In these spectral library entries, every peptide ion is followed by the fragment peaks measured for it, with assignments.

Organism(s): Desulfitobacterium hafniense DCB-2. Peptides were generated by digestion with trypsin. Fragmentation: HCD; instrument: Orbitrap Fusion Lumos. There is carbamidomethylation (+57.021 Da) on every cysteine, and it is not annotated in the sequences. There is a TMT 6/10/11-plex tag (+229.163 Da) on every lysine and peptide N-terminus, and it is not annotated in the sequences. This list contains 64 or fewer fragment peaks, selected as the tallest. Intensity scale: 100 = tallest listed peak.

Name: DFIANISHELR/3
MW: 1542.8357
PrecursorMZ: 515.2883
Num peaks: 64
110.072 18 imm. H
115.087 3
120.081 6 imm. F
158.093 6 y1-NH3
175.120 24 y1
186.088 6 internal AN
197.104 3 internal SH-CO
200.140 5
208.073 2
215.140 4
225.099 17 internal SH
230.171 8 tag ion
239.115 3 internal HE-CO
249.100 2 internal HE-H2O
267.110 9 internal HE
271.178 3 y2-NH3
273.214 3
277.657 19 y4²⁺
288.205 35 y2
289.183 5
301.209 3
321.174 9 y5²⁺
322.189 5
336.132 2 internal SHE-H2O
345.199 37 b1
354.143 16 internal SHE
362.184 3
382.211 3
399.237 3 y3-H2O
414.294 5
417.248 22 y3
432.324 2
464.273 24 a2
467.227 5 internal ISHE
492.269 100 b2
509.948 3
537.281 6 y4-NH3
554.307 40 y4
577.358 18 a3
605.353 78 b3
623.329 5 y5-H2O
624.314 5 y5-NH3
641.340 76 y5
648.395 5 a4
651.324 5
676.390 65 b4
693.417 3
745.412 4
754.424 15 y6
762.439 12 a5
764.408 9
790.434 63 b5
792.421 3
851.443 4 y7-NH3
868.467 16 y7
879.436 5
903.518 3 b6
922.479 4 y8-NH3
939.504 11 y8
950.474 2
973.534 2
990.551 4 b7
1060.528 3
1061.531 4
Probability: 0.99